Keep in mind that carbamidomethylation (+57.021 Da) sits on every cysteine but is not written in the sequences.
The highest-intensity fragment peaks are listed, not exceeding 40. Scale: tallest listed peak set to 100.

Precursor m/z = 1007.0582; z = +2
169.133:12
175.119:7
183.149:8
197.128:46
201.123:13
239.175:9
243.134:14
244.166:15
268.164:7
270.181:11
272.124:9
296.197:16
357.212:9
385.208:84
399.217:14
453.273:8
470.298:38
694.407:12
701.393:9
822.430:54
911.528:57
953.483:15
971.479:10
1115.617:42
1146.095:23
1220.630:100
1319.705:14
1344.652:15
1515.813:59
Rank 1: LGVDIPVVPGIMPITNYSK (fairly confident)
Mass error: +0.1 ppm
Matched intensity: 61%
Backbone bonds with an ion: 7 of 18
Precursor neutral mass: 2012.102 Da
Residues the ladder does not order: L1-V3, P6-V7, P9-I11, P13-K19
Peaks accounted for:
169.13	int PV-CO
197.13	int PV
268.16	int PGI
270.18	b3
272.12	int GVD
296.20	int PVV
357.21	a4
385.21	b4
694.41	b7
822.43	y7
953.48	y8
1220.63	y11
1319.71	y12
1515.81	y14

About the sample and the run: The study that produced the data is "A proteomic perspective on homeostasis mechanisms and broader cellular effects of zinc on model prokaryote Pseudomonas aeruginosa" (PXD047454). Taxonomy: Pseudomonas aeruginosa PAO1. Conditions of this sample: material: cells; medium: M9 minimal medium; time: 16 h (mid-log phase). The peptides result from digestion with trypsin. Spectrometer: Q Exactive.